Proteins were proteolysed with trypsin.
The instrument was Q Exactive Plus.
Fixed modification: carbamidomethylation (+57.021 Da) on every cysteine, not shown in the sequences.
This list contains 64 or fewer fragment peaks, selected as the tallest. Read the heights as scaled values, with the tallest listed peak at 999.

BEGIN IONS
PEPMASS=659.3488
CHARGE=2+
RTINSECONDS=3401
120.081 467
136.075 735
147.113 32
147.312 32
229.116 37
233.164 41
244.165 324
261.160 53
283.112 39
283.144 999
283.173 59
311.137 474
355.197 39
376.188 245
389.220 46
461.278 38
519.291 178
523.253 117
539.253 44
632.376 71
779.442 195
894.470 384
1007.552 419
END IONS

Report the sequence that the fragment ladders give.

With m/z 659.3488 and charge 2+, the precursor has a neutral mass of 1316.683 Da.

Reading from the C-terminal end, the y series starts at water plus a proton (19.018):
y1 147.113: +128.095 = K
y2 244.165: +97.052 = P
y4 519.291: +275.126 = a gap that fits F + Q, or K + M(+15.99) (order open)
y5 632.376: +113.085 = L/I
y6 779.442: +147.066 = F
y7 894.470: +115.028 = D
y8 1007.552: +113.082 = L/I
Going from the last y ion to the whole peptide (MH+): 310.14 = a gap that fits F + Y (order open)

The b series is read from the N-terminus and starts from a proton (1.007):
b2 311.137: +310.130 = a gap that fits F + Y (order open)
b4 539.253: +228.116 = a gap that fits D + L/I, or E + V (order open)

Putting the steps together: <310.130>LDFL<275.126>PK. This is not a full sequence. L = Leu or Ile.

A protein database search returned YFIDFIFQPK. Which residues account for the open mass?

310.130 Da is YF, whose residues add up to 310.132.
275.126 Da is FQ, whose residues add up to 275.127.
The whole peptide comes to 1316.681 Da, against 1316.683 measured.

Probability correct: 99%
Fragment annotation: a(2) at 283.144, imm Y at 136.075, b(2) at 311.137, imm F at 120.081, y(8) at 1007.552, y(7) at 894.470, y(2) at 244.165, FID internal at 376.188, y(6) at 779.442, y(4) at 519.291, FIDF internal at 523.253, y(5) at 632.376, FI internal at 261.160, IFQ internal at 389.220, b(4) at 539.253, FI-CO internal at 233.164, y(3)-NH3 at 355.197, ID internal at 229.116, y(1) at 147.113